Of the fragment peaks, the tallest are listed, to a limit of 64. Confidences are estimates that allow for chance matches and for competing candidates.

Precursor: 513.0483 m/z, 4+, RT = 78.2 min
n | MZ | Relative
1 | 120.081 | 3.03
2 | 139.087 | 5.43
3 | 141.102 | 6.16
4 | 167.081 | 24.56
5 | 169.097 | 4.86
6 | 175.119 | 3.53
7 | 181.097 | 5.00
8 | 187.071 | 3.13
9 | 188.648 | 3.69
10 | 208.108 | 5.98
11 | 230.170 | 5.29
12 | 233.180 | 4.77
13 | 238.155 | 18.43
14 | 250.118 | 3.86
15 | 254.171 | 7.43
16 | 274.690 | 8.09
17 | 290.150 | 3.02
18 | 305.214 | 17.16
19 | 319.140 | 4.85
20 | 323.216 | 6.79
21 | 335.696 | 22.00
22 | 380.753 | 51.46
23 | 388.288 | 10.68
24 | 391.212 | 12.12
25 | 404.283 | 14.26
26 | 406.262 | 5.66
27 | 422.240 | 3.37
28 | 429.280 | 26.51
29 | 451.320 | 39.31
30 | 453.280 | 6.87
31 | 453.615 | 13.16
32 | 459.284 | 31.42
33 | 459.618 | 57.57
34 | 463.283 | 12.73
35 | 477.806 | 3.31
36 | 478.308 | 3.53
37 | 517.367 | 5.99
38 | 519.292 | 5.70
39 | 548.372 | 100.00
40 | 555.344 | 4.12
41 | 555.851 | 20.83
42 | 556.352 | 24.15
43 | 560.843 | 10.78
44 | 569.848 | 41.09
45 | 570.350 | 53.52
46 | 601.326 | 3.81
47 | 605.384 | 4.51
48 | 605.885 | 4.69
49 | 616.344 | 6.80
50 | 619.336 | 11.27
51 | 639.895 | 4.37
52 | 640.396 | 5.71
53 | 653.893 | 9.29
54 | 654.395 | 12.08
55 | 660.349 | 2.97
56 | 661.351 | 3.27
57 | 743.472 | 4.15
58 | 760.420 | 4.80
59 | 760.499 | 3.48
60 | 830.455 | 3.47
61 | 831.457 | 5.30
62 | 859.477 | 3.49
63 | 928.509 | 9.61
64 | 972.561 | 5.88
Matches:
  [+304.2071]-VISRPPPSVS[+79.9663]PPK[+304.2071], probability 85%
  [+304.2071]-VISRPPPS[+79.9663]VSPPK[+304.2071], probability 10%
Too few site-determining ions to place the modification firmly.
Modifications: a TMTpro tag on the N-terminus, phosphorylation on S10 and a TMTpro tag on K13; Elemental formula: C78[13C]14H156N19[15N]4O26P; Calculated monoisotopic mass: 2048.1681 Da; Precursor mass error: -1.9 ppm; Cleavages seen: 9 of 12; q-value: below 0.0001; Protein: Lysine-specific demethylase 2B (KDM2B, Q8NHM5); Position in protein: 1022-1034; Species: Homo sapiens; Precursor neutral mass: 2048.164 Da
Peak identities, taking the likeliest candidate: 451.32 = y1; 548.37 = y2; 274.69 = y2^2; 323.22 = y3^2; 404.28 = b1; 517.37 = b2; 760.50 = b4; 380.75 = b4^2; 429.28 = b5^2; 477.81 = b6^2; 569.85 = b8^2; 743.47 = b4-NH3; 560.84 = b8-H2O^2; 653.89 = b10-H3PO4^2; 305.21 = tag ion; 478.31 = b6^2 M+1; 570.35 = b8^2 M+1; 654.40 = b10-H3PO4^2 M+1

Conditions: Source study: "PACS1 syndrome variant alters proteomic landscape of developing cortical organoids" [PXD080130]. Species of origin: Homo sapiens. Conditions of this sample: material: cortical organoids. Proteolysis: trypsin. The mass spectrometer used was Orbitrap Fusion Lumos, with HCD as the fragmentation method.